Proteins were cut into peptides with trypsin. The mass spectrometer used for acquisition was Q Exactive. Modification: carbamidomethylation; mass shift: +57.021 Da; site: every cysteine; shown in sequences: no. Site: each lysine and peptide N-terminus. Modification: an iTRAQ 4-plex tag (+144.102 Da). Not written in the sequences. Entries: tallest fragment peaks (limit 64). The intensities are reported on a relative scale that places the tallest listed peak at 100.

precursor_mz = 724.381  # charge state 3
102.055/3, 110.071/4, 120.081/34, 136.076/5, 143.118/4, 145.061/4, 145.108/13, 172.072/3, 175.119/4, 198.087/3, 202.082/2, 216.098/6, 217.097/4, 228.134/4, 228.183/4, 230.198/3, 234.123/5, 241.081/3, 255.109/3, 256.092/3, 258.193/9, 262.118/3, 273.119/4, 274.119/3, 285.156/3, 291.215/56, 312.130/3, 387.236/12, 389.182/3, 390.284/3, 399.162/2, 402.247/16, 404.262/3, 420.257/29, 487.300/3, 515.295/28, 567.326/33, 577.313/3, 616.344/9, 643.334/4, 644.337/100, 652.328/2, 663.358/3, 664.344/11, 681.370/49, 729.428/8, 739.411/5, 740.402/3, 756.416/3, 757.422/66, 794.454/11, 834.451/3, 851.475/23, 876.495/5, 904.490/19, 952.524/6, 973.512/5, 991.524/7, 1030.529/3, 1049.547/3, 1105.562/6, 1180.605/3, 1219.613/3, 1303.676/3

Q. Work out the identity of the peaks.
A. 102.055 [E immonium], 120.081 [F immonium], 145.061 [SG internal], 145.108 [whole tag], 172.072 [GN internal], 198.087 [NT-H2O internal], 202.082 [SGG internal], 216.098 [NT internal], 228.134 [IN internal], 230.198 [a1], 234.123 [NF-CO internal], 255.109 [GNT-H2O internal], 258.193 [b1], 262.118 [NF internal], 273.119 [GNT internal], 285.156 [GIN internal], 291.215 [y1], 387.236 [b2], 402.247 [y2-H2O], 420.257 [y2], 487.300 [a3], 515.295 [b3], 567.326 [y3], 616.344 [a4], 644.337 [b4], 663.358 [y4-H2O], 664.344 [y4-NH3], 681.370 [y4], 729.428 [a5], 739.411 [b5-H2O], 740.402 [b5-NH3], 757.422 [b5], 794.454 [y5], 834.451 [y6-NH3], 851.475 [y6], 876.495 [a6], 904.490 [b6], 952.524 [y7], 973.512 [b7-H2O], 991.524 [b7], 1030.529 [b8-H2O], 1049.547 [y8-NH3], 1105.562 [b9], 1180.605 [y10], 1219.613 [b10]

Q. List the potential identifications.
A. LEQELFSGGNTGINFEK
Estimated probability: 99%

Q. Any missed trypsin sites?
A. No missed cleavages.

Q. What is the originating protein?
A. Putative ATP-dependent RNA helicase Pl10 (D1Pas1, P16381), residues 145 to 161 (shared; other genes: 2).

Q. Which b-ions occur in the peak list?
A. b1, b2, b3, b4, b5, b6, b7, b9 and b10.

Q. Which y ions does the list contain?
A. y1, y2, y3, y4, y5, y6, y7 and y10.